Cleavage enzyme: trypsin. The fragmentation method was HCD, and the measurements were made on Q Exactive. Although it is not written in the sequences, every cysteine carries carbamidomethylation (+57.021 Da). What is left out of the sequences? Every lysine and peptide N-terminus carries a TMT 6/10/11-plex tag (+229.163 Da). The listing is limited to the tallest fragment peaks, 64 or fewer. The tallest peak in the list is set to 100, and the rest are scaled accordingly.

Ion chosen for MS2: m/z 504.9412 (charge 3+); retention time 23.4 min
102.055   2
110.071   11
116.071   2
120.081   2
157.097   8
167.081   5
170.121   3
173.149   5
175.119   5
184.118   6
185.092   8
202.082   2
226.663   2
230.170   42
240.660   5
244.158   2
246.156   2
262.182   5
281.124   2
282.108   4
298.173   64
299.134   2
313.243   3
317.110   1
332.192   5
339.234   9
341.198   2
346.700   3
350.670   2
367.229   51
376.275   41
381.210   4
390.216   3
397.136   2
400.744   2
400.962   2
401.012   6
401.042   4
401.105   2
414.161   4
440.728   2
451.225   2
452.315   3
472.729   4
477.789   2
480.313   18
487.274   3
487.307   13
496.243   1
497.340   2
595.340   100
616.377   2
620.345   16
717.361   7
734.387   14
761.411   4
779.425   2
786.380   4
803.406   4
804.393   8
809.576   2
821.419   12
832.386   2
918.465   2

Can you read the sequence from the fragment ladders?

The precursor has m/z 504.9412 and charge 3+, which gives a neutral mass of 1511.802 Da.

y series (read from the C-terminus; start 19.018, water plus a proton):
y1 376.275: +357.257 = K(+229.16)
y3 620.345: +244.070 = possibly D + E, or M(+15.99) + P (order not shown)
y4 734.387: +114.042 = N
y5 821.419: +87.032 = S
y6 918.465: +97.046 = P
Remaining mass between the last y ion and MH+: 594.34 = an unread stretch

From a start of one proton (1.007), the b ions read from the N-terminal end:
b1 367.229: +366.222 = H with the terminal +229.16
b2 480.313: +113.084 = L/I
b3 595.340: +115.027 = D
b5 779.425: +184.085 = possibly P + S (order not shown)

Putting the steps together: HLDPSN(244.070 Da)K. This is not a full sequence. Any L could be I.

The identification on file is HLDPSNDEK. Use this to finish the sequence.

The gap of 244.070 is DE, calculated 244.070.
The whole peptide comes to 1511.799 Da, against 1511.802 measured.

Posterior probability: 99%
Annotation:
immonium E: 102.055
immonium H: 110.071
internal PS-CO: 157.097
internal PS-H2O: 167.081
b1++: 184.118
internal PS: 185.092
internal SN: 202.082
tag ion: 230.170
b2++: 240.660
y2-H2O++: 244.158
internal PSN-H2O: 281.124
b3++: 298.173
internal PSN: 299.134
internal SND: 317.110
a1: 339.234
b4++: 346.700
b1: 367.229
y1: 376.275
b5-H2O++: 381.210
b5++: 390.216
internal DPSN: 414.161
y6-NH3++: 451.225
a2: 452.315
b2: 480.313
y2-H2O: 487.307
b3: 595.340
y3: 620.345
y4-NH3: 717.361
y4: 734.387
b5-H2O: 761.411
b5: 779.425
y5-H2O: 803.406
y5-NH3: 804.393
y5: 821.419
y6: 918.465